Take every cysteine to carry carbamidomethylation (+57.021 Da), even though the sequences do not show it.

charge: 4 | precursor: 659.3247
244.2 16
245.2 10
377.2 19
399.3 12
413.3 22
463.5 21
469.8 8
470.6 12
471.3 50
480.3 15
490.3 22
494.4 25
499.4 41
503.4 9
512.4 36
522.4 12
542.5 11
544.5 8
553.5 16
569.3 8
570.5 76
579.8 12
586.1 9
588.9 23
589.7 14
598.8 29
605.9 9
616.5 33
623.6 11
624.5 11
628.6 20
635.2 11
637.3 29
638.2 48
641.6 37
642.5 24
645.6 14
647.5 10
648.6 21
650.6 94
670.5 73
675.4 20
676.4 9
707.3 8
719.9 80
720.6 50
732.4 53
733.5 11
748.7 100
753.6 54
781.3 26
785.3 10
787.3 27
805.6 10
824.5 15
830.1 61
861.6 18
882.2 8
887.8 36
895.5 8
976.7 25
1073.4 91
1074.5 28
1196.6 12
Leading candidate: HSTSRLVGSPPGYVGYDEGGQLTEK
Conf.: 99%
Elemental formula: C114H176N32O40; Theoretical neutral mass: 2633.2722 Da; Precursor error: -0.9 ppm; Bonds covered: 15 of 24; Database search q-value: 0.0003; Measured neutral mass: 2633.270 Da; Order not shown by the fragments: H1-S4, L6-V7, G8-S9, P10-G12, G20-Q21, E24-K25
Ion assignments: 377.2 y3+, 413.3 b4+, 463.5 b9++, 490.3 y4+, 499.4 b15+++, 569.3 b5+, 570.5 y10++, 588.9 b12++, 598.8 y11++, 635.2 b18+++, 648.6 y12++, 670.5 b13++, 675.4 y6+, 676.4 y6+ M+1, 719.9 b14++, 732.4 y7+, 733.5 y7+ M+1, 748.7 b15++, 753.6 b22+++, 781.3 b7+, 787.3 b23+++, 830.1 b16++, 861.6 y8+, 887.8 b17++, 976.7 y9+, 1073.4 b21++, 1196.6 y11+

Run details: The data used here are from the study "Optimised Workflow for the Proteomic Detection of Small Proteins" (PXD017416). Species: Bacillus subtilis subsp. subtilis str. 168. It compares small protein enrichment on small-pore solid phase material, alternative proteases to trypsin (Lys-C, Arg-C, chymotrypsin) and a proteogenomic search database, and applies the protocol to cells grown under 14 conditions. Experimental condition: strain: 168 trp+; material: cells; extract: Lys-C digest; method: LTQ Orbitrap Elite, CID. Proteolysis: trypsin. Frag. method: CID. Fragment m/z values are accurate only to about 0.5.